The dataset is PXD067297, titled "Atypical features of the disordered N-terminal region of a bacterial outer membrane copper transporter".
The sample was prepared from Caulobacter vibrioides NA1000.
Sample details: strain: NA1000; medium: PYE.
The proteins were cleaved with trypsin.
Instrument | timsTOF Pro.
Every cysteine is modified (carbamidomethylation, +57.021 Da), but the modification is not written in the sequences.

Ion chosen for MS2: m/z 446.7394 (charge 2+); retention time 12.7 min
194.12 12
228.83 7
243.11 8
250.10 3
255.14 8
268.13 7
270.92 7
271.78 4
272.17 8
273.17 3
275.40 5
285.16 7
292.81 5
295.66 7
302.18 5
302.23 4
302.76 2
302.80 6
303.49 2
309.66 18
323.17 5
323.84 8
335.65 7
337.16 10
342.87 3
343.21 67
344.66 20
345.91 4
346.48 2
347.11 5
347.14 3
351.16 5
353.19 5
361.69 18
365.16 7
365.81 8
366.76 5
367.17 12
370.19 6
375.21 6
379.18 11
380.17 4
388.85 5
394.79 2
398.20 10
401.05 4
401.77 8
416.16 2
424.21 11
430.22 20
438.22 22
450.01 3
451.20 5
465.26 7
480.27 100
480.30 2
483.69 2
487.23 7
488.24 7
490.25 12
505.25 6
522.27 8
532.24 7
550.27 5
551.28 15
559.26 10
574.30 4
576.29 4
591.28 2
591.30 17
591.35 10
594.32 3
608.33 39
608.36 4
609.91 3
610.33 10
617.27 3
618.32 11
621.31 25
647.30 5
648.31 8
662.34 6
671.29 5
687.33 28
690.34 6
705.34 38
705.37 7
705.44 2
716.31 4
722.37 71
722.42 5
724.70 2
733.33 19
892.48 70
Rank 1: GLNQHAPR [confident, 98%]
Modified residues: none
Chemical formula: C37H61N15O11
Theoretical neutral mass: 891.4675 Da
Backbone bonds with an ion: 5 of 7
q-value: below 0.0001
Measured neutral mass: 891.464 Da
Matched peaks:
* 255.14 = y2-17
* 268.13 = b3-17
* 272.17 = y2
* 285.16 = b3
* 343.21 = y3
* 361.69 = y6^2
* 380.17 = NQH internal
* 438.22 = precursor-17^2
* 480.27 = y4
* 550.27 = b5
* 591.30 = y5-17
* 608.33 = y5
* 621.31 = b6
* 705.34 = y6-17
* 722.37 = y6
* 892.48 = precursor